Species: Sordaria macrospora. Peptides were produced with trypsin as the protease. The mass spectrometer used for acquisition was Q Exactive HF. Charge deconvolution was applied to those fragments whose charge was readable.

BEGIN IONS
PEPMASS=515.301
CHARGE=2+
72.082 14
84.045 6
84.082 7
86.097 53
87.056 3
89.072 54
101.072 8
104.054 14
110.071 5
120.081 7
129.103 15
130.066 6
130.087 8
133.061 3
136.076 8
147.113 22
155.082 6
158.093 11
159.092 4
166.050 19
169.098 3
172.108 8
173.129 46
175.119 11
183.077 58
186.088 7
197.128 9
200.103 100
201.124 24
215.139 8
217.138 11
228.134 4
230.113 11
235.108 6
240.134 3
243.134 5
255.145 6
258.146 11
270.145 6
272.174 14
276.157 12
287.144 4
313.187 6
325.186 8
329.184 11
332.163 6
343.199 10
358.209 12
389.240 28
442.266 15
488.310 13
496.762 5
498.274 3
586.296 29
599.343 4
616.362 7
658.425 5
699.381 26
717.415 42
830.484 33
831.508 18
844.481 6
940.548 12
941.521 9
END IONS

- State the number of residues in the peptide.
  Residues: 9.

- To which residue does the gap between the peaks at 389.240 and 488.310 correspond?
  Subtraction gives 99.070, which matches the residue mass of valine (V) (99.068).

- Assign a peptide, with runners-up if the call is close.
  - AQLTQVLEK, probability 0.99

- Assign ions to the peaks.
  y1 (147.113); y2 (276.157); y3 (389.240); y4 (488.310); y5 (616.362); y6 (717.415); b2 (200.103); b3 (313.187); y1-H2O (129.103); y1-NH3 (130.087); y2-H2O (258.146); y5-NH3 (599.343); y8-H2O (940.548); y8-NH3 (941.521); b2-NH3 (183.077); a2 (172.108); int(LT-H2O) (197.128); int(LT) (215.139); int(QV) (228.134); int(TQ) (230.113); int(LE) (243.134); int(QLT-H2O) (325.186); int(TQV) (329.184); int(QLT) (343.199); int(LTQV) (442.266); immonium V (72.082); immonium E-H2O (84.045); immonium K-NH3 (84.082); immonium L/I (86.097); immonium Q (101.072)

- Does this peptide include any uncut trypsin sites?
  There are none.

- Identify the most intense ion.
  You are looking at b2 at m/z 200.103, which corresponds to the first 2 residues (AQ), charge 1+.